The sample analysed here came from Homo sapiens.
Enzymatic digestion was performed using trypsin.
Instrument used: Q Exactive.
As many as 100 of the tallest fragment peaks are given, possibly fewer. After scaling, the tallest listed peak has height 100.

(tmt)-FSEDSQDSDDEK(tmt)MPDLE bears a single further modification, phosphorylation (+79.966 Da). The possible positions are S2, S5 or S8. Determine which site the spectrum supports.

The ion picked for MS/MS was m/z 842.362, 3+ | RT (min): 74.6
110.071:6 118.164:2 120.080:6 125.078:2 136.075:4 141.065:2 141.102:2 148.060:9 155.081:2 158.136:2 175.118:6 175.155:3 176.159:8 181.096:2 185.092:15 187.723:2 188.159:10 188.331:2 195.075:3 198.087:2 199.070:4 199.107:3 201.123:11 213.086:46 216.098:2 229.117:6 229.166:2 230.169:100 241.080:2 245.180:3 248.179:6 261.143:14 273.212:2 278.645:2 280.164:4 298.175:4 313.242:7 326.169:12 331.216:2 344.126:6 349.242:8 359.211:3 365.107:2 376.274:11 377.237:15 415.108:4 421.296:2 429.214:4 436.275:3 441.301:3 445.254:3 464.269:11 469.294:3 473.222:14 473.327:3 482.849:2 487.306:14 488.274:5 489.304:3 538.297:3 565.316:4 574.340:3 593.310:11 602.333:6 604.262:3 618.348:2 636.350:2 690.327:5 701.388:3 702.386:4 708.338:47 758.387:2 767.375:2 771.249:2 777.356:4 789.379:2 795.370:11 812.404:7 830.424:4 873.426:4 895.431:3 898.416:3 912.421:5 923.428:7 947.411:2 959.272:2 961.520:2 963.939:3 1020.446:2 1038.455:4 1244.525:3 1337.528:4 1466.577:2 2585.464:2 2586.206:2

What is seen for b(5) at 795.370, b(6) at 923.428 and b(7) at 1038.455 fits S8 and does not fit S5. b(2) at 464.269, b(3) at 593.310 and b(4) at 708.338 will fit S8 but will not fit S2. The modification is assigned to S8: (tmt)-FSEDSQDS(ph)DDEK(tmt)MPDLE.

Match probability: 0.99
Labelled peaks: {"148.060": "y(1)", "261.143": "y(2)", "473.222": "y(4)", "604.262": "y(5)", "961.520": "y(6)", "377.237": "b(1)", "464.269": "b(2)", "593.310": "b(3)", "708.338": "b(4)", "795.370": "b(5)", "923.428": "b(6)", "1038.455": "b(7)", "690.327": "b(4)-H2O", "777.356": "b(5)-H2O", "1020.446": "b(7)-H2O", "1337.528": "b(10)-H3PO4", "1466.577": "b(11)-H3PO4", "912.421": "b(12)-H3PO4^2+", "349.242": "a(1)", "436.275": "a(2)", "565.316": "a(3)", "767.375": "a(5)", "895.431": "a(6)", "326.169": "internal PDL", "344.126": "internal MPD", "602.333": "internal DEK(tmt)", "618.348": "internal EK(tmt)M", "701.388": "internal K(tmt)MPD", "120.080": "imm(F)", "230.169": "cleaved tag"}